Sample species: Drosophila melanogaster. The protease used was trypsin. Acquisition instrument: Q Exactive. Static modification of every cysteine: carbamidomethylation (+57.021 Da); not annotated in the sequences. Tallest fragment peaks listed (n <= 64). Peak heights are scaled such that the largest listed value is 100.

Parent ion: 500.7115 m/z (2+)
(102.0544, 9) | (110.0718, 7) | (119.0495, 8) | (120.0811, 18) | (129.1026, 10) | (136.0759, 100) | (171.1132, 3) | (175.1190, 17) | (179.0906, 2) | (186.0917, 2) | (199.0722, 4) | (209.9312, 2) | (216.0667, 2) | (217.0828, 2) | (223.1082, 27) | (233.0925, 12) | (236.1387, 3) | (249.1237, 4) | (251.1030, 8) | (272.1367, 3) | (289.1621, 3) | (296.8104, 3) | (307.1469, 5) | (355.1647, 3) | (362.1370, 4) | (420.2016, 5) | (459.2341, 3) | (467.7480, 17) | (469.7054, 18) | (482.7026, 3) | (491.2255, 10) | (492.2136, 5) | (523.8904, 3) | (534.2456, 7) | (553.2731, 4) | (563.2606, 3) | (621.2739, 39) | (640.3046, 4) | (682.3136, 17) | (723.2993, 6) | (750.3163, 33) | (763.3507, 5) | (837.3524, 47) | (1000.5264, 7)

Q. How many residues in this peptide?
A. Its length is 8 residues.

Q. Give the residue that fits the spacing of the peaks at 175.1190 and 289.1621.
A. Observed difference: 114.0431. Matching residue: asparagine (N). Residue mass: 114.0429.

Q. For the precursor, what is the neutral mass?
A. 999.408 Da, calculated as (m/z − 1.00728) × 2.

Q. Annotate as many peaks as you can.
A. 102.0544: E immonium | 136.0759: Y immonium | 175.1190: y1 | 199.0722: int. SE-H2O | 217.0828: int. SE | 223.1082: a2 | 233.0925: b2-H2O | 251.1030: b2 | 272.1367: y2-NH3 | 289.1621: y2 | 362.1370: b3-H2O | 420.2016: y3 | 534.2456: y4 | 621.2739: y5 | 750.3163: y6 | 837.3524: y7

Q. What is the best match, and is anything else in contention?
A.
  YSESNMNR (very high)

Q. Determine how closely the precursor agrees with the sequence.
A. m/z (calc) = 500.7113; error = +0.5 ppm.

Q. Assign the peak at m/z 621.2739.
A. m/z 621.2739 is identified as y5, representing the last 5 residues (SNMNR), charge 1+.

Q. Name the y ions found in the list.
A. y1, y2, y3, y4, y5, y6 and y7.

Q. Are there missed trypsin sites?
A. No.